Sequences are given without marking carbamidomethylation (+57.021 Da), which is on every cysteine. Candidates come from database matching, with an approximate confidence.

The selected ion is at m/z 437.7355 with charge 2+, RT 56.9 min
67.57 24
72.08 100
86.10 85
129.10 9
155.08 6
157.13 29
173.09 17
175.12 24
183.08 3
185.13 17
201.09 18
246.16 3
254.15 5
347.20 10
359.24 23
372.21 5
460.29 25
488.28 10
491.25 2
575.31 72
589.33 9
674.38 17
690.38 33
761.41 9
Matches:
* EAVSELAR (99%)
Modifications: none; Formula: C36H63N11O14; Calculated monoisotopic mass: 873.4556 Da; Intensity explained: 67%; Bond coverage: 6 of 7; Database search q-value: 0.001; Stretches of unproven order: E1-A2
Interpreted peaks:
72.08 Imm-V
86.10 Imm-L/I
575.31 y5
175.12 y1
359.24 y3
201.09 b2
173.09 a2
674.38 y6
488.28 y4
183.08 b2-18
246.16 y2
Probable second peptide in the scan: LATEIATR/2 at m/z 437.75, with b2 185.13, y3 347.20, y4 460.29, y5 589.33, y6 690.38, y7 761.41

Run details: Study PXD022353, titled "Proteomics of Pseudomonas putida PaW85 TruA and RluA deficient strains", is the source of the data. Biological source: Pseudomonas putida KT2440. The sample: strain: PaW85 (KT2440 isogenic); material: whole cells; genotype: wild type; medium: M9 glucose + casamino acids; time: mid-log phase. Enzymatic digestion was performed using trypsin. The instrument in this experiment was LTQ Orbitrap XL.